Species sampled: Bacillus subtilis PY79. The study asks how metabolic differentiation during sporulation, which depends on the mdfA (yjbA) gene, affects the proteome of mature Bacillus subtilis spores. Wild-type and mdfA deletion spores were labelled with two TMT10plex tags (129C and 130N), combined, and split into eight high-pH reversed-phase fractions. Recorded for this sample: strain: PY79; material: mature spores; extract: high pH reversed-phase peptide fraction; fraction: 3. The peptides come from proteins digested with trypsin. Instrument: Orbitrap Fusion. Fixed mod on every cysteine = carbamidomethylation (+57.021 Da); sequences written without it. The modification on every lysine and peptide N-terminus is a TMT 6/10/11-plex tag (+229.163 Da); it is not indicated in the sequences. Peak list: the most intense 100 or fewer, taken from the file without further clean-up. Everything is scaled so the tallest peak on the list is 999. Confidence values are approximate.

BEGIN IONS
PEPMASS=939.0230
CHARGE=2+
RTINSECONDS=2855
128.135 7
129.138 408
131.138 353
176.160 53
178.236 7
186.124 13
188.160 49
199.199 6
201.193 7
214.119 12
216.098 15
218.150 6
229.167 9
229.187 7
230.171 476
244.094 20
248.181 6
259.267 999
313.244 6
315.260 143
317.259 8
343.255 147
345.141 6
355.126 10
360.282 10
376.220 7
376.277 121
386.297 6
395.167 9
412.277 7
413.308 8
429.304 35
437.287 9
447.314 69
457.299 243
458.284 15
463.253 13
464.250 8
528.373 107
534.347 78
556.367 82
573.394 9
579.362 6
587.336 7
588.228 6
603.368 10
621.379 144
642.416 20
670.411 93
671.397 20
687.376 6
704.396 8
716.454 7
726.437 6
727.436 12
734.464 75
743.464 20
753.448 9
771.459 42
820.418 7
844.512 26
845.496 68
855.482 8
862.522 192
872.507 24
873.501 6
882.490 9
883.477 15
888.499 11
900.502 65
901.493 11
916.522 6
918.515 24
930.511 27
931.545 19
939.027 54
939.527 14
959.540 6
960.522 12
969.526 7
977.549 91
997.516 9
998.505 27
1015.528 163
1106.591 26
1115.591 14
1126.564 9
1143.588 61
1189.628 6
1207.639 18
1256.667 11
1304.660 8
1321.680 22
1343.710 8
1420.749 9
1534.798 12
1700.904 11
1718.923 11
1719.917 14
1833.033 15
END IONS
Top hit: INVNTEN[+0.9840]QISSAK, 99%
PTMs: deamidation on N7
Elemental formula: C74[13C]8H139N19[15N]2O28
Theoretical neutral mass: 1876.0308 Da
Error: +0.4 ppm
Matched intensity: 72%
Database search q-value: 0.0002
Protein: Probable fructose-bisphosphate aldolase (fbaA, P13243)
Location: 230-242
Organism: Bacillus subtilis
Interpreted peaks: 128.135 reporter ion, 129.138 reporter ion, 131.138 reporter ion, 186.124 int. NV-CO, 214.119 int. NV, 216.098 int. NT, 230.171 tag ion, 244.094 int. N[+0.9840]Q, 315.260 a_1, 343.255 b_1, 345.141 int. NTE, 376.277 y_1, 429.304 a_2, 447.314 y_2, 457.299 b_2, 528.373 a_3, 534.347 y_3, 556.367 b_3, 603.368 y_4-H2O, 621.379 y_4, 642.416 a_4, 670.411 b_4, 716.454 y_5-H2O, 734.464 y_5, 743.464 a_5, 753.448 b_5-H2O, 771.459 b_5, 844.512 y_6-H2O, 845.496 y_6-NH3, 862.522 y_6, 872.507 a_6, 882.490 b_6-H2O, 883.477 b_6-NH3, 900.502 b_6, 930.511 p-NH3 2+, 939.027 p 2+, 939.527 p 2+ 13C, 959.540 y_7-H2O, 960.522 y_7-NH3, 977.549 y_7, 997.516 b_7-H2O, 998.505 b_7-NH3, 1015.528 b_7, 1106.591 y_8, 1115.591 a_8, 1126.564 b_8-NH3, 1143.588 b_8, 1189.628 y_9-H2O, 1207.639 y_9, 1256.667 b_9, 1304.660 y_10-NH3, 1321.680 y_10, 1343.710 b_10, 1420.749 y_11, 1534.798 y_12